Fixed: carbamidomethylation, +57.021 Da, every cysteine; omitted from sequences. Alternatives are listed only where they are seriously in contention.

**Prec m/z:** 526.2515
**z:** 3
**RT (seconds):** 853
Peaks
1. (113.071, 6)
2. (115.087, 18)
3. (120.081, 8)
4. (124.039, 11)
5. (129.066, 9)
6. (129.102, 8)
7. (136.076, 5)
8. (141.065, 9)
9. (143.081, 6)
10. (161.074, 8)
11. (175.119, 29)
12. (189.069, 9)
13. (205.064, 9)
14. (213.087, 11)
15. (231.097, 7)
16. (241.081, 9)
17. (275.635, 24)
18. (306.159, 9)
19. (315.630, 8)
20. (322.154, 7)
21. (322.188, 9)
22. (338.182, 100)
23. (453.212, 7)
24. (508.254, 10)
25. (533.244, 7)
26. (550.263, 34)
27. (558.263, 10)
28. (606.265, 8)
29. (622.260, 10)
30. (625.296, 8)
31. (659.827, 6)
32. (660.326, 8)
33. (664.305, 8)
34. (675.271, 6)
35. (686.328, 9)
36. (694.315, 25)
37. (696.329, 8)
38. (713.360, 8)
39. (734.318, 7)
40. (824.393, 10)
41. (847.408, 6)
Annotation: 136.08 [imm Y] | 175.12 [y(1)] | 213.09 [internal PD] | 231.10 [a(2)] | 241.08 [b(2)-H2O] | 275.64 [y(4)^2] | 322.15 [b(5)^2] | 338.18 [y(2)] | 453.21 [y(3)] | 550.26 [y(4)] | 625.30 [b(5)-H2O] | 659.83 [y(11)^2] | 660.33 [y(11)^2 M+1] | 664.31 [y(5)] | 696.33 [b(6)-H2O] | 824.39 [b(7)-H2O]
Sequence: EELDRAQANPDYR
ID confidence: 0.99
Monoisotopic mass: 1575.7277 Da; Mass error: +3.1 ppm; Cleavages seen: 7 of 12; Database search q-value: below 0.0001; Source protein: Conserved hypothetical cytosolic protein (CCNA_03401, A0A0H3CET9); Residues the ladder does not order: L3-R5, A6-A8

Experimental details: This sample is of Caulobacter vibrioides origin. Recorded for this sample: strain: NA1000 derivative; material: cells; extract: anti-FLAG co-immunoprecipitation after formaldehyde crosslinking. Digested with trypsin. Data were collected with HCD fragmentation on Q Exactive Plus.